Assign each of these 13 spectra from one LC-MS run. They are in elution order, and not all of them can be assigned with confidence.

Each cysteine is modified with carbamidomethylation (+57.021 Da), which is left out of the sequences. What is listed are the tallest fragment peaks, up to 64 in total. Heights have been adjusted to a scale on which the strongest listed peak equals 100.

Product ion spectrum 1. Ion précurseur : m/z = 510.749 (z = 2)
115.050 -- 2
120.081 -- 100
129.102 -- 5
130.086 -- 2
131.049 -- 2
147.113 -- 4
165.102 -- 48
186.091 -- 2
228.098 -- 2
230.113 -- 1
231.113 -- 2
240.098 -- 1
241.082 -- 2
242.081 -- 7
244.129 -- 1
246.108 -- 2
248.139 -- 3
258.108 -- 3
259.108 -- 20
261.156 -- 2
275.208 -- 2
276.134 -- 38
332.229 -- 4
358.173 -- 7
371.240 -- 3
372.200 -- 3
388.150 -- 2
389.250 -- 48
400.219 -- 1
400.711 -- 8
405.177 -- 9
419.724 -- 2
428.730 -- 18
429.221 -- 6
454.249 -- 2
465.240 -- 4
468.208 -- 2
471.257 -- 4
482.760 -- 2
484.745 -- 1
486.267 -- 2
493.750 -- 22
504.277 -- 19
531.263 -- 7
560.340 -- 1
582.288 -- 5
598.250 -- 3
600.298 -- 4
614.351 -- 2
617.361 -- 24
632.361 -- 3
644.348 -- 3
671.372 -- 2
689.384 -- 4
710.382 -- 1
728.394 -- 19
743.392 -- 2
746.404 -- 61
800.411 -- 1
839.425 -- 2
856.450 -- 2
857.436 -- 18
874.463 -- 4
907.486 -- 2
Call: TGSMIGANGGR, 65%
Marked peaks: 228.098 b3-H2O | 246.108 b3 | 531.263 y6 | 644.348 y7

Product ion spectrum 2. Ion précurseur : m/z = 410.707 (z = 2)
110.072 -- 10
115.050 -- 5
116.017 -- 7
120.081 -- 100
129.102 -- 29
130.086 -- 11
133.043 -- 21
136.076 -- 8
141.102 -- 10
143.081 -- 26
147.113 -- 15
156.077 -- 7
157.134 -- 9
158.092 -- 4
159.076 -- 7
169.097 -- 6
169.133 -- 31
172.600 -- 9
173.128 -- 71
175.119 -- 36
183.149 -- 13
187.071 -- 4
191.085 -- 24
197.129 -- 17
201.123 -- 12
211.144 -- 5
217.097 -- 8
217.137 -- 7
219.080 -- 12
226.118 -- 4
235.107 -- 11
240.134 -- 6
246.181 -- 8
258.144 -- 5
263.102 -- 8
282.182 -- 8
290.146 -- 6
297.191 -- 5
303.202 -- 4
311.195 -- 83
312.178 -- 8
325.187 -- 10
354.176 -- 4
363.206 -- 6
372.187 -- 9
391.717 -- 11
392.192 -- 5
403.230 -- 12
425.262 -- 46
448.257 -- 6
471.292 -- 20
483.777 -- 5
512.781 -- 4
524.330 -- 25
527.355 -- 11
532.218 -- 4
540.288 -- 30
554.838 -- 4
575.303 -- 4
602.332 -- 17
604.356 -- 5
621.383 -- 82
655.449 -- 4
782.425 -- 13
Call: SMMPAGVK, 90%
Marked peaks: 129.102 y1-H2O | 130.086 y1-NH3 | 147.113 y1 | 191.085 a2 | 219.080 b2 | 246.181 y2 | 303.202 y3 | 471.292 y5 | 602.332 y6

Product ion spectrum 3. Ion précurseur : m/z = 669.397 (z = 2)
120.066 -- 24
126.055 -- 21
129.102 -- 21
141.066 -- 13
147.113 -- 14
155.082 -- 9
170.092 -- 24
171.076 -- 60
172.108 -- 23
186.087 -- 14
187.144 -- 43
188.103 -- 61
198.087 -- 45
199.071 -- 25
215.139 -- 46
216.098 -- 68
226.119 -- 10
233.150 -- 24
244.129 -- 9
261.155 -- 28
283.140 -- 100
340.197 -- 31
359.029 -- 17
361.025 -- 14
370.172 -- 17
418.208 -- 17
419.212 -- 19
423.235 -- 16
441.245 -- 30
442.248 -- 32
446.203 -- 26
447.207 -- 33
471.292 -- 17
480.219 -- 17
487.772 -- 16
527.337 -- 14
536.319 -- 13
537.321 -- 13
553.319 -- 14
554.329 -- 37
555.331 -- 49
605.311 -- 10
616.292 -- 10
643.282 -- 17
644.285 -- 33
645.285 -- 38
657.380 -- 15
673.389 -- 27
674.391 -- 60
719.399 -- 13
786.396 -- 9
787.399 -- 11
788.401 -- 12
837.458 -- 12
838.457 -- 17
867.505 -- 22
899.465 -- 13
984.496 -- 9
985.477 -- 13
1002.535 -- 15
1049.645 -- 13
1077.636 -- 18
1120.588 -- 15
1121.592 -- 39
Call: TNTIARPLPINK, 80% or TNTIRAPLPINK, 5%
Marked peaks, assuming the first: 129.102 y1-H2O | 147.113 y1 | 188.103 a2 | 198.087 b2-H2O | 199.071 b2-NH3 | 216.098 b2 | 244.129 y2-NH3 | 261.155 y2 | 471.292 y4 | 867.505 b8 | 1049.645 a10 | 1077.636 b10

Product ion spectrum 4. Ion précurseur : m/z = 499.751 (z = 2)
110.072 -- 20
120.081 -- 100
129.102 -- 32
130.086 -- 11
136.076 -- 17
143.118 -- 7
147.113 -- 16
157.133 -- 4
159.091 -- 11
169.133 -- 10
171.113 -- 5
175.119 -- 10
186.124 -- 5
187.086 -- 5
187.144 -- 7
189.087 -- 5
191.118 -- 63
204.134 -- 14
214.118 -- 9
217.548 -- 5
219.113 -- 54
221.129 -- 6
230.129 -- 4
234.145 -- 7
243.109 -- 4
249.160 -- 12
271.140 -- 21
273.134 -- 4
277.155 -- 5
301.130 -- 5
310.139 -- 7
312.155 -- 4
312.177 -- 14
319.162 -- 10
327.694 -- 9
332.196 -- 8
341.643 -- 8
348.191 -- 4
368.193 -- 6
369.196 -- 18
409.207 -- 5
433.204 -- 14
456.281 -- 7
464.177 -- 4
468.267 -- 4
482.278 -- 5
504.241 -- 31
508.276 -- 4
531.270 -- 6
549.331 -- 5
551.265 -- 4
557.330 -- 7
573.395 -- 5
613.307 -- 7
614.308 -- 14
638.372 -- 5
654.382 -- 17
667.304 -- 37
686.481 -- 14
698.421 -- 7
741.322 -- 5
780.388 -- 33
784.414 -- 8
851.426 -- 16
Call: FALYANDGK, 99%
Marked peaks: 120.081 imm F | 129.102 y1-H2O | 130.086 y1-NH3 | 136.076 imm Y | 147.113 y1 | 186.124 y2-H2O | 191.118 a2 | 204.134 y2 | 219.113 b2 | 249.160 int. LY-CO | 277.155 int. LY | 319.162 y3 | 332.196 b3 | 348.191 int. ALY | 433.204 y4 | 464.177 int. YAND | 504.241 y5 | 667.304 y6 | 780.388 y7 | 851.426 y8

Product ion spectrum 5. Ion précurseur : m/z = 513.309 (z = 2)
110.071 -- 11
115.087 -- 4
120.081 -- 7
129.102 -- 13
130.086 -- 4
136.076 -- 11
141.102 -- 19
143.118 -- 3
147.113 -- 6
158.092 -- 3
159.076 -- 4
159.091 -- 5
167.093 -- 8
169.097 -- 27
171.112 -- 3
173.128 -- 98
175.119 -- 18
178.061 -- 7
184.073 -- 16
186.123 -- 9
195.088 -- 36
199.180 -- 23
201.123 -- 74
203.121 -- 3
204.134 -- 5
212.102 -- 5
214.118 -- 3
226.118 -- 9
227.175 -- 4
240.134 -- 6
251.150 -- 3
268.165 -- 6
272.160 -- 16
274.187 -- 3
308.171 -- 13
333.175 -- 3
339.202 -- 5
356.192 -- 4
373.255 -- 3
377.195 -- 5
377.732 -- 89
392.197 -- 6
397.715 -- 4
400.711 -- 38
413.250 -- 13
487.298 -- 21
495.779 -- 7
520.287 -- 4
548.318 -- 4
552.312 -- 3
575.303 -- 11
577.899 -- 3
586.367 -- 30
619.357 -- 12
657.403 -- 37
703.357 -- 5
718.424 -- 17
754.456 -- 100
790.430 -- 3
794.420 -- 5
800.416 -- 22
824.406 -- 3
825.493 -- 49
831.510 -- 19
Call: SIAPAVNVVR, 99%
Marked peaks: 141.102 int. AP-CO | 143.118 int. AV-CO | 158.092 y1-NH3 | 169.097 int. AP | 171.112 int. AV | 173.128 a2 | 175.119 y1 | 186.123 int. VN-CO | 201.123 b2 | 214.118 int. VN | 240.134 int. APA | 268.165 int. PAV | 272.160 b3 | 274.187 y2 | 339.202 int. APAV | 373.255 y3 | 377.732 y7²⁺ | 413.250 y8²⁺ | 487.298 y4 | 586.367 y5 | 657.403 y6 | 754.456 y7 | 825.493 y8
Probably co-isolated: LIPQIEEGK (2+), giving 147.113 y1 | 204.134 y2 | 227.175 b2 | 333.175 y3 | 575.303 y5 | 703.357 y6 | 800.416 y7

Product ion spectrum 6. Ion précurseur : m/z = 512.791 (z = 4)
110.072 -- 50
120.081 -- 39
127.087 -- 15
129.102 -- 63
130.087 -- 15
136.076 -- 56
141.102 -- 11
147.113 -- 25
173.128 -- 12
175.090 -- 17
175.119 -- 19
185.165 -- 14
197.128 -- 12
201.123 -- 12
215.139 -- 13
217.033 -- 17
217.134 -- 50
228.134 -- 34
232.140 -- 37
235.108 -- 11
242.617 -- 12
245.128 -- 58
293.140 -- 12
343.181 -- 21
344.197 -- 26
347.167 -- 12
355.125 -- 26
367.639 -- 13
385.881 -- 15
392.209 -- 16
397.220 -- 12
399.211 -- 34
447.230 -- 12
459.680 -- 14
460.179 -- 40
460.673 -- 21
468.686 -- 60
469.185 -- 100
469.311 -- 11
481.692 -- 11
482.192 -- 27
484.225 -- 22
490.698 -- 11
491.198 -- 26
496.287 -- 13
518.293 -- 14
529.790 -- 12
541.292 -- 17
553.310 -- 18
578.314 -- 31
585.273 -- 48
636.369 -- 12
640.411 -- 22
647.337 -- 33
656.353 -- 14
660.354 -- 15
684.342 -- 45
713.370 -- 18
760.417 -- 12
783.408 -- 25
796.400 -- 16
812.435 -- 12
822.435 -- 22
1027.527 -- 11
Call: KVQLGPK(+114.04)GVPFVVTHDGR, 95%
Marked peaks: 110.072 imm H | 120.081 imm F | 175.119 y1 | 232.140 y2 | 242.617 y4²⁺ | 293.140 y5²⁺ | 343.181 y9³⁺ | 344.197 int. VPF | 347.167 y3 | 392.209 y7²⁺ | 397.220 int. GPK(+114.04) | 469.311 b4 | 484.225 y4 | 496.287 int. PK(+114.04)GV | 585.273 y5 | 684.342 y6 | 783.408 y7 | 1027.527 y9

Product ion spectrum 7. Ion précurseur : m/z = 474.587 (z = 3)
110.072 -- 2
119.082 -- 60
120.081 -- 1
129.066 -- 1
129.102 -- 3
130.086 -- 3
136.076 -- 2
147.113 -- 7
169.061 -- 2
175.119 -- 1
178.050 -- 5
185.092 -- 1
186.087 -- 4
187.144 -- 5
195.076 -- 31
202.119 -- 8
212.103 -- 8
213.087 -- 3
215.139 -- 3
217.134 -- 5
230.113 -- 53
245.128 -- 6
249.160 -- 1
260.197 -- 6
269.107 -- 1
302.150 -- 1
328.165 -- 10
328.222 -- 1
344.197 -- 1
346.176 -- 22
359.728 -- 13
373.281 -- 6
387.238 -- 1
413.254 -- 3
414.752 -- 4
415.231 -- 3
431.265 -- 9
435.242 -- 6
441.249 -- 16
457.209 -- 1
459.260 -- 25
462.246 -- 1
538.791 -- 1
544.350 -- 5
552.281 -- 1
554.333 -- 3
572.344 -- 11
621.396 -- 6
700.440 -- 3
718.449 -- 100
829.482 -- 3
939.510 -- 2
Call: TLMHGIGIHTWR, 90%
Marked peaks: 110.072 imm H | 175.119 y1 | 187.144 a2 | 215.139 b2 | 328.165 b3-H2O | 346.176 b3 | 462.246 y3 | 538.791 y9²⁺ | 939.510 y8

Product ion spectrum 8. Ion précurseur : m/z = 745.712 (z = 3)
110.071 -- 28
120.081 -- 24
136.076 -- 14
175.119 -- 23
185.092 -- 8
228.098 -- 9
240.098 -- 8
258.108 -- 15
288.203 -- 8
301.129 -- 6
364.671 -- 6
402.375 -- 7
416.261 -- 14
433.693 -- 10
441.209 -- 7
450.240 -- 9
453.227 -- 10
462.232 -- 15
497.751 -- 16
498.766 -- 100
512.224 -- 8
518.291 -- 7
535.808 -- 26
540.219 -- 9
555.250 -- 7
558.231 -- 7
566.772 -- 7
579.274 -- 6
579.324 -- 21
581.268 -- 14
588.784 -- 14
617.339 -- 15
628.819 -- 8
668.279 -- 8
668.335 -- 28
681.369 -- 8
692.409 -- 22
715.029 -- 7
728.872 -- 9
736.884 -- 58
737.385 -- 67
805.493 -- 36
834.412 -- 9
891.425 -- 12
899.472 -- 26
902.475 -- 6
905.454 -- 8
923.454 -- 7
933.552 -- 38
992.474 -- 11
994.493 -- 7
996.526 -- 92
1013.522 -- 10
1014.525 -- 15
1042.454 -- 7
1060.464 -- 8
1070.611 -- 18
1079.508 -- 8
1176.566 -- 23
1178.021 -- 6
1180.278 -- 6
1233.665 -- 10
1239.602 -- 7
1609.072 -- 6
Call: STTHQLPSAASSAPPVENVWR, 90%
Marked peaks: 110.071 imm H | 175.119 y1 | 450.240 y7²⁺ | 453.227 b9-H2O²⁺ | 462.232 b9²⁺ | 497.751 b10²⁺ | 498.766 y8²⁺ | 555.250 b5 | 668.335 b6 | 834.412 b8-H2O | 899.472 y7 | 905.454 b9-H2O | 923.454 b9 | 994.493 b10 | 996.526 y8 | 1239.602 b13
Probably co-isolated: EQYHQLLYGALR (2+), giving 258.108 b2 | 288.203 y2 | 416.261 y4 | 558.231 b4 | 579.324 y5 | 692.409 y6 | 805.493 y7 | 933.552 y8 | 1070.611 y9 | 1233.665 y10

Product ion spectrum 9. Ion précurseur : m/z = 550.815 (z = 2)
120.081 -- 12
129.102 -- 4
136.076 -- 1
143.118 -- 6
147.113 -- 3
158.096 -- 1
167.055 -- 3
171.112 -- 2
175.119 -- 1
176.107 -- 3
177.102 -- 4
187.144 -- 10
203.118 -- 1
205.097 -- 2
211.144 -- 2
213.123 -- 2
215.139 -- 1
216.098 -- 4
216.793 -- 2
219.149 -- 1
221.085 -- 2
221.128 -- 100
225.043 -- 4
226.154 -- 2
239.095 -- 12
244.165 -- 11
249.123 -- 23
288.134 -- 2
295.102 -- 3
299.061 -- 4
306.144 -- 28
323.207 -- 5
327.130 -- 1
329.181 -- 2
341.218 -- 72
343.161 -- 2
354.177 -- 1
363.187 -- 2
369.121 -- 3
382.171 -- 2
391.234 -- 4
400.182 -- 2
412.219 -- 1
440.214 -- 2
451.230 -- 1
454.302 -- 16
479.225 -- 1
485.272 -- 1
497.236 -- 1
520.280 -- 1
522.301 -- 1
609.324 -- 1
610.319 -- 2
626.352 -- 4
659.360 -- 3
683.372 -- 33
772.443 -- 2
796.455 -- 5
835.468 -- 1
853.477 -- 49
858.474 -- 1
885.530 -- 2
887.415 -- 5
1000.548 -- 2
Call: SQLLHIFSR, 90%
Marked peaks: 120.081 imm F | 175.119 y1 | 216.098 b2 | 329.181 b3 | 522.301 y4 | 659.360 y5 | 772.443 y6 | 885.530 y7
Probably co-isolated: TFGIGGDLPPK (2+), giving 147.113 y1 | 244.165 y2 | 249.123 b2 | 306.144 b3 | 341.218 y3 | 454.302 y4 | 626.352 y6 | 683.372 y7 | 796.455 y8 | 853.477 y9 | 1000.548 y10

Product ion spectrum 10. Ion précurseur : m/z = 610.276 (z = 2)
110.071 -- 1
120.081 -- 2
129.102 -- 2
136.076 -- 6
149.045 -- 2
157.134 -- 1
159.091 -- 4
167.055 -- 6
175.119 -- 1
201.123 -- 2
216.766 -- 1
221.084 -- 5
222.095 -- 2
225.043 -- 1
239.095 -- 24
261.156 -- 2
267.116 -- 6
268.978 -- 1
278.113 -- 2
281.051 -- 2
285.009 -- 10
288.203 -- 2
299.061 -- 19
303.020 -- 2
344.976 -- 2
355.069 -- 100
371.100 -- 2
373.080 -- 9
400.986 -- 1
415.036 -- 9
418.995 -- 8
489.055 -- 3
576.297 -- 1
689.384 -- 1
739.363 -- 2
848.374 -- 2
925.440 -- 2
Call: MYWYDTVNK, 90%
Marked peaks: 129.102 y1-H2O | 136.076 imm Y | 159.091 imm W | 261.156 y2 | 267.116 a2 | 576.297 y5 | 739.363 y6 | 925.440 y7

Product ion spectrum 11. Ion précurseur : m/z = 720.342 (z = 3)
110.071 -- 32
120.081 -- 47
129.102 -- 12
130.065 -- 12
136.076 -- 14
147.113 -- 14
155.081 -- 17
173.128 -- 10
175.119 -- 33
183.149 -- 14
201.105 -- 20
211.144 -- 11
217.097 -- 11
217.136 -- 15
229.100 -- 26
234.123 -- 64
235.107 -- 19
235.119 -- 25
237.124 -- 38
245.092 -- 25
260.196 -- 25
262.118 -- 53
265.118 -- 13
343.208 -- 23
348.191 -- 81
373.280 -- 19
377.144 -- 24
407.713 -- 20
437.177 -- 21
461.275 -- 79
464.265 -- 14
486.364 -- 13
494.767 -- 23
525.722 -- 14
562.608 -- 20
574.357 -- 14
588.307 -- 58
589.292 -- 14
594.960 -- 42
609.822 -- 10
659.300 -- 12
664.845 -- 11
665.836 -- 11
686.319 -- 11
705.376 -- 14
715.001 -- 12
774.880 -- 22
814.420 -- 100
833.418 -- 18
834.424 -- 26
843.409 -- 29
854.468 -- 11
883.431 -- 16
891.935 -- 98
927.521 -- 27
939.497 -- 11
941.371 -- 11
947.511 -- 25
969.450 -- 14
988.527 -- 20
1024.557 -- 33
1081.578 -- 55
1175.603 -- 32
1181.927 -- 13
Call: NFDPHSDQHGPLPLNWER, 99%
Marked peaks: 110.071 imm H | 120.081 imm F | 155.081 int. GP | 175.119 y1 | 183.149 int. PL-CO | 211.144 int. PL | 234.123 a2 | 235.119 int. PH | 245.092 b2-NH3 | 262.118 b2 | 377.144 b3 | 407.713 y6²⁺ | 437.177 int. DPHS | 594.960 y15³⁺ | 609.822 y10²⁺ | 664.845 y11-H2O²⁺ | 774.880 y13²⁺ | 814.420 y6 | 843.409 y14²⁺ | 883.431 y15-NH3²⁺ | 891.935 y15²⁺ | 941.371 b8 | 1024.557 y8 | 1081.578 y9

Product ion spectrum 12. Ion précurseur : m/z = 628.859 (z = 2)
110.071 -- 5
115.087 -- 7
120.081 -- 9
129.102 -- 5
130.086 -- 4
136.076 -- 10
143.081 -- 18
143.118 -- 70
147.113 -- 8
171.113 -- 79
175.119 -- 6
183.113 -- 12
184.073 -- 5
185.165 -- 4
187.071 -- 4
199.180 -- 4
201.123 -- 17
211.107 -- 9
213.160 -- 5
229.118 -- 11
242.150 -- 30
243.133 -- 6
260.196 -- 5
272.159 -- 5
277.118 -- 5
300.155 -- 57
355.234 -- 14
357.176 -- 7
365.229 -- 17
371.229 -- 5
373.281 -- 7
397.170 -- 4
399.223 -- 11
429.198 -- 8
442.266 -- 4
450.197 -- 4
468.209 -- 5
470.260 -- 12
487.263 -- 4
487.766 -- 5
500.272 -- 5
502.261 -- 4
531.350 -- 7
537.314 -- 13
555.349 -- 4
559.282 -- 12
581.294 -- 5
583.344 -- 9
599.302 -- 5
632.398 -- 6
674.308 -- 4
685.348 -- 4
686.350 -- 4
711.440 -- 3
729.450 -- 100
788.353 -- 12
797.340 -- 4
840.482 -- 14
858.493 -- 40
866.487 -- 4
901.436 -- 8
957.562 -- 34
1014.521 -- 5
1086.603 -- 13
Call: GLEVEPTSALLK, 99%
Marked peaks: 129.102 y1-H2O | 130.086 y1-NH3 | 143.118 a2 | 147.113 y1 | 171.113 b2 | 201.123 int. EV-CO | 211.107 int. EV-H2O | 229.118 int. EV | 243.133 int. LE | 260.196 y2 | 272.159 a3 | 300.155 b3 | 357.176 int. PTSA | 365.229 y7²⁺ | 371.229 a4 | 373.281 y3 | 399.223 b4 | 470.260 int. PTSAL | 531.350 y5 | 583.344 int. PTSALL | 632.398 y6 | 711.440 y7-H2O | 729.450 y7 | 840.482 y8-H2O | 858.493 y8 | 957.562 y9 | 1086.603 y10

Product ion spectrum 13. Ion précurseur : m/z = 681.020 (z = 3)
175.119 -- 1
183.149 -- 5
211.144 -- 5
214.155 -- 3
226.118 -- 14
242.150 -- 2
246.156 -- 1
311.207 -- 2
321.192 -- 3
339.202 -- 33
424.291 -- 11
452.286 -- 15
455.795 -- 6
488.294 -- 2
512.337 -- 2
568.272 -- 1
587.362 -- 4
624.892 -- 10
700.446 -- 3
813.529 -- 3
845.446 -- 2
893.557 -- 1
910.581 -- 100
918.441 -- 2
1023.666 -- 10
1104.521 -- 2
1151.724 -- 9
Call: FGLSGAHQTSPIGQLSDGLR, 60%
Marked peaks: 175.119 y1 | 845.446 y8

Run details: organism=Phaffia rhodozyma. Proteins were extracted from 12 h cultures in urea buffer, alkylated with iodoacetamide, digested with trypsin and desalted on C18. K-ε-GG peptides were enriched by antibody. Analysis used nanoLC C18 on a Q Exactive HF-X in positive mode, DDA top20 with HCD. The sample: strain: CBS 6938; genotype: wild type; material: cells; time: 12 h culture; extract: K-ε-GG ubiquitin remnant peptide enrichment. Proteins were cut into peptides with trypsin. The instrument was Q Exactive HF-X, and the fragmentation method was HCD.